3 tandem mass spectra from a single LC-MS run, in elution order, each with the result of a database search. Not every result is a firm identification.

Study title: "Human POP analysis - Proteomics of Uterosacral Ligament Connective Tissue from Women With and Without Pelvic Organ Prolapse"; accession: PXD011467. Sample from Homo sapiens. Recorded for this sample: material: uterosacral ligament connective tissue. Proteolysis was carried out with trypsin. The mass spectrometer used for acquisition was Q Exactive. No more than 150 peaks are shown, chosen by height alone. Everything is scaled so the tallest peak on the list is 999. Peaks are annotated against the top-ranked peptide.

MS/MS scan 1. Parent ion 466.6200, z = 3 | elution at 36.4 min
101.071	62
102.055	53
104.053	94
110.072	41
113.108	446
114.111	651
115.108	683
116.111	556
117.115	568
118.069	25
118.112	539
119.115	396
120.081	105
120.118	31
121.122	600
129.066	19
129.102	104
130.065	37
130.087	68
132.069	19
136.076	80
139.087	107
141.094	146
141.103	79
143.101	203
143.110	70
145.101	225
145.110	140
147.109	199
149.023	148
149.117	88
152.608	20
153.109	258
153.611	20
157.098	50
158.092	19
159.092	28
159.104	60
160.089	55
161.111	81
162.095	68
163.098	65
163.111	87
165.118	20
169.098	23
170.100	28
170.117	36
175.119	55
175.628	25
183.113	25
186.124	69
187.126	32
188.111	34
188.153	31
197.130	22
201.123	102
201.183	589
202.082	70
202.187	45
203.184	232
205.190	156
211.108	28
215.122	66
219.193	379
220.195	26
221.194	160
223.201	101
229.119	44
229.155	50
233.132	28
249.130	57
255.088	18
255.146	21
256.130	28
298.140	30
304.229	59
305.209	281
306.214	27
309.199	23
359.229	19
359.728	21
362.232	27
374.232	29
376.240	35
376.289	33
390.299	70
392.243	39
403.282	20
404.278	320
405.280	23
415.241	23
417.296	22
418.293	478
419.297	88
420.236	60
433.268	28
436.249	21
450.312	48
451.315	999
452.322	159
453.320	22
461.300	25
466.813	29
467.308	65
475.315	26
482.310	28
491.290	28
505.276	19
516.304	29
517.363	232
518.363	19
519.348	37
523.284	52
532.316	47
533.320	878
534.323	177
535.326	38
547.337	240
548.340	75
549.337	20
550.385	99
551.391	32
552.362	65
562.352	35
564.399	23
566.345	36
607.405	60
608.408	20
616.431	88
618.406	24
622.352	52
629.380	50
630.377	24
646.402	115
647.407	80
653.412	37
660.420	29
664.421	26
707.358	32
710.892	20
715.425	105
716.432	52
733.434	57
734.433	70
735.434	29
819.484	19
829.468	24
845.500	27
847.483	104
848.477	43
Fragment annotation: [(451.315, "y1"), (533.320, "b2"), (115.108, "reporter ion"), (114.111, "reporter ion"), (121.122, "reporter ion"), (117.115, "reporter ion"), (116.111, "reporter ion"), (118.112, "reporter ion"), (418.293, "b1"), (113.108, "reporter ion"), (119.115, "reporter ion"), (305.209, "cleaved tag"), (534.323, "b2 iso1"), (452.322, "y1 iso1"), (646.402, "b3"), (715.425, "b4-H2O"), (847.483, "b5"), (550.385, "y2"), (419.297, "b1 iso1"), (647.407, "b3 iso1"), (734.433, "y4-NH3"), (390.299, "a1"), (733.434, "b4"), (716.432, "b4-H2O iso1"), (535.326, "b2 iso2"), (551.391, "y2 iso1"), (120.118, "reporter ion"), (735.434, "y4-NH3 iso1"), (306.214, "cleaved tag iso1"), (664.421, "y3"), (829.468, "b5-H2O"), (618.406, "a3"), (819.484, "a5")]
Sequences that fit:
1. [iTRAQ8plex]-IDISNVK[iTRAQ8plex] with an M+1 precursor 45%
2. [iTRAQ8plex]-LDISNVK[iTRAQ8plex] with an M+1 precursor 45%

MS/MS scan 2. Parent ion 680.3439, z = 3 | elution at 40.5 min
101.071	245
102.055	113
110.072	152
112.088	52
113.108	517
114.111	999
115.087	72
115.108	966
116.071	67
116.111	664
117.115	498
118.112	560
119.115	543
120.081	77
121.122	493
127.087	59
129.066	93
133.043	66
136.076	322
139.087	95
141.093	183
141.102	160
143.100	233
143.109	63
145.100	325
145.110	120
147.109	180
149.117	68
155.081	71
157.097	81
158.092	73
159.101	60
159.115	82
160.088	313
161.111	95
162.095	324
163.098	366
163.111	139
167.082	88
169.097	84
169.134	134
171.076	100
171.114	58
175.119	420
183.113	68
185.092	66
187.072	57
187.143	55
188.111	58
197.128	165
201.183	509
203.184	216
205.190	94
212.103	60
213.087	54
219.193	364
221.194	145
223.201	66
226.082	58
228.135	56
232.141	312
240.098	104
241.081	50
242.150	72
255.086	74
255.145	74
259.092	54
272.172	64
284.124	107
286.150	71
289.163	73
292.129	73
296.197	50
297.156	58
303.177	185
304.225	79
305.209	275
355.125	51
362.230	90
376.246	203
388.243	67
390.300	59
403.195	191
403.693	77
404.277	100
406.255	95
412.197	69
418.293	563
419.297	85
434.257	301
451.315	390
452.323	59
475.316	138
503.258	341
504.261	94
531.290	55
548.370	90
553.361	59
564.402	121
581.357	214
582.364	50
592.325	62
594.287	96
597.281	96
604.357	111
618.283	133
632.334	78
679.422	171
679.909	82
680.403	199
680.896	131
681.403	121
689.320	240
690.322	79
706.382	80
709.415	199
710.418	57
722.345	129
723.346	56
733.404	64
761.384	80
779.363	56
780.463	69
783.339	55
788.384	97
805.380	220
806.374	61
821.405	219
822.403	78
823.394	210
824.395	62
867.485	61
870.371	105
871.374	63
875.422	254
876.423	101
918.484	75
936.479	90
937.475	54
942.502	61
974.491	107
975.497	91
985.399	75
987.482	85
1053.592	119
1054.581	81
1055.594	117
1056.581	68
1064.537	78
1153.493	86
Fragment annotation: [(114.111, "reporter ion"), (115.108, "reporter ion"), (116.111, "reporter ion"), (118.112, "reporter ion"), (119.115, "reporter ion"), (113.108, "reporter ion"), (117.115, "reporter ion"), (121.122, "reporter ion"), (175.119, "y1"), (503.258, "y4"), (434.257, "b1"), (875.422, "y8"), (101.071, "imm(Q)"), (689.320, "y6"), (805.380, "b4-H2O"), (823.394, "b4"), (303.177, "y2"), (618.283, "y5"), (722.345, "b3"), (102.055, "imm(E)"), (974.491, "y9"), (876.423, "y8 iso1"), (788.384, "y7"), (594.287, "b2"), (504.261, "y4 iso1"), (975.497, "y9 iso1"), (936.479, "b5"), (690.322, "y6 iso1"), (1064.537, "b6"), (158.092, "y1-NH3"), (286.150, "y2-NH3"), (133.043, "imm(C(cam))"), (824.395, "b4 iso1"), (806.374, "b4-NH3"), (723.346, "b3 iso1"), (937.475, "b5 iso1"), (112.088, "imm(R-NH3)")]
Sequences that fit:
1. [iTRAQ8plex]-Q[Deamidated]C[Carbamidomethyl]QTLQVSVADAEQR with an M+1 precursor 90%

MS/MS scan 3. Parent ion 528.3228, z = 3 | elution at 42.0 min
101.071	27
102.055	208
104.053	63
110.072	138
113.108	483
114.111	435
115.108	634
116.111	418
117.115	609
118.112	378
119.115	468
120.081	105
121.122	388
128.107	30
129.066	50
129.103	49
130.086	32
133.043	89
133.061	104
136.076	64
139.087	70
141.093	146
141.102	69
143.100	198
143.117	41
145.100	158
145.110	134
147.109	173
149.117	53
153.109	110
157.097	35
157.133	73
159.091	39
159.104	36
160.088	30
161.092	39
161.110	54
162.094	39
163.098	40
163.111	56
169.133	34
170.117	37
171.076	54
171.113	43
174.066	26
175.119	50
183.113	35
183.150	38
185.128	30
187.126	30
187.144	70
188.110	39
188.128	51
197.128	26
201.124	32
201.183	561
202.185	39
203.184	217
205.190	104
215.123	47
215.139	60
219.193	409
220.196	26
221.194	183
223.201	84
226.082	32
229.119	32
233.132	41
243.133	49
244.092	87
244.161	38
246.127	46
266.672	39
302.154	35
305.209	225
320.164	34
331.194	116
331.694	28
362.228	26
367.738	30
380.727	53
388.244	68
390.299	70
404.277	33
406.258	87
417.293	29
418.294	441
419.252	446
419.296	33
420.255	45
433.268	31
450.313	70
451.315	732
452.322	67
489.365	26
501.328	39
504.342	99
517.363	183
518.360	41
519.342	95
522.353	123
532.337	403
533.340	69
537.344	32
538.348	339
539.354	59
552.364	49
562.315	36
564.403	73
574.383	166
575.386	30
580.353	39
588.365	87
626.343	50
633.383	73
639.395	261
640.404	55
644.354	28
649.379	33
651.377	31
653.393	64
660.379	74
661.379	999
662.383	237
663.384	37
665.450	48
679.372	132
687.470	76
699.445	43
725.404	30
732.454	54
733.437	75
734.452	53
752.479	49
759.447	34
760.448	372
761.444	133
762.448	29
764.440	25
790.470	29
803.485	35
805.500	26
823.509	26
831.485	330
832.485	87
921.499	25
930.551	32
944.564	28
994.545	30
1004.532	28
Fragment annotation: [(661.379, "b3"), (451.315, "y1"), (115.108, "reporter ion"), (117.115, "reporter ion"), (113.108, "reporter ion"), (119.115, "reporter ion"), (419.252, "b1"), (114.111, "reporter ion"), (116.111, "reporter ion"), (532.337, "b2"), (121.122, "reporter ion"), (118.112, "reporter ion"), (760.448, "b4"), (538.348, "y2"), (831.485, "b5"), (639.395, "y3"), (662.383, "b3 iso1"), (305.209, "cleaved tag"), (761.444, "b4 iso1"), (504.342, "a2"), (832.485, "b5 iso1"), (633.383, "a3"), (533.340, "b2 iso1"), (452.322, "y1 iso1"), (539.354, "y2 iso1"), (640.404, "y3 iso1"), (732.454, "a4"), (752.479, "y4"), (420.255, "b1 iso1"), (663.384, "b3 iso2"), (803.485, "a5"), (367.738, "y4-H2O++"), (762.448, "b4 iso2"), (944.564, "b6"), (644.354, "b3-NH3"), (823.509, "y5"), (805.500, "y5-H2O")]
Sequences that fit:
1. [iTRAQ8plex]-NLQ[Deamidated]VALTSK[iTRAQ8plex] 99%